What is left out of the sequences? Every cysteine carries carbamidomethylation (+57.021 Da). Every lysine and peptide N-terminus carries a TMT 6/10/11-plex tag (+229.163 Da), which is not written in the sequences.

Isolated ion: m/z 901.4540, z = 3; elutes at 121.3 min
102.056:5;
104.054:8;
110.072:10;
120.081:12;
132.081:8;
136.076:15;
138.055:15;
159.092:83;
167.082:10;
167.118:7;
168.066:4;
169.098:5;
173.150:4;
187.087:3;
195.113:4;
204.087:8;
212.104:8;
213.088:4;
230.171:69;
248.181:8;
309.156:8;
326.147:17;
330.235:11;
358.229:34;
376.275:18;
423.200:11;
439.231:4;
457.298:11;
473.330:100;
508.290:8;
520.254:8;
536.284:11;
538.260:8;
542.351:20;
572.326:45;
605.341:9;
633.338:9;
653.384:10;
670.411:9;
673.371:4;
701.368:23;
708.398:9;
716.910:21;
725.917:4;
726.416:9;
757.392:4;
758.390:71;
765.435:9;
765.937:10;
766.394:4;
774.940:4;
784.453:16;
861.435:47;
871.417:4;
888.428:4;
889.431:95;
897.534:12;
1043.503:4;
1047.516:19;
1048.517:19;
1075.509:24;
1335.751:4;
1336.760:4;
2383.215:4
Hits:
1. QVDEGMWPPPNNLLNQS(ph)PK 0.99
Intensity explained: 83%
Cleavages seen: 9 of 18
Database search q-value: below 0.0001
Protein's organism: Mus musculus
Annotation:
473.33  y2
889.43  b6
159.09  immonium W
758.39  b5
230.17  intact tag
861.44  a6
572.33  b3
358.23  b1
1075.51  b7
701.37  b4
716.91  y11-H3PO4^2
542.35  y3-H3PO4
1048.52  a7 isotope
1047.52  a7
376.28  y1
326.15  internal PNN
784.45  y5-H3PO4
897.53  y6-H3PO4
423.20  internal PPNN
457.30  b2
536.28  internal PPNNL
330.24  a1
765.94  y12-H3PO4^2 isotope
670.41  y4-H3PO4
765.44  y12-H3PO4^2
633.34  internal PPPNNL
104.05  immonium M
520.25  internal PPPNN
309.16  internal PPN
212.10  internal PN
167.12  internal PP-CO
102.06  immonium E
673.37  a4
195.11  internal PP
1336.76  y10-H3PO4 isotope
757.39  y11-NH3^2
439.23  internal PNNL
1335.75  y10-H3PO4
871.42  b6-H2O

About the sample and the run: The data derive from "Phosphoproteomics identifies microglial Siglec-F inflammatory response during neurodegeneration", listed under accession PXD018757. Species: Mus musculus. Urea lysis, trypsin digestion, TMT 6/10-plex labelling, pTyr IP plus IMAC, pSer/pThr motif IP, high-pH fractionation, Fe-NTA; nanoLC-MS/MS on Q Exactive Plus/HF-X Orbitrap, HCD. Sample details: method: TMT labelled, phosphopeptide enrichment, LC-MS/MS. The peptides result from digestion with trypsin. Fragmented using HCD.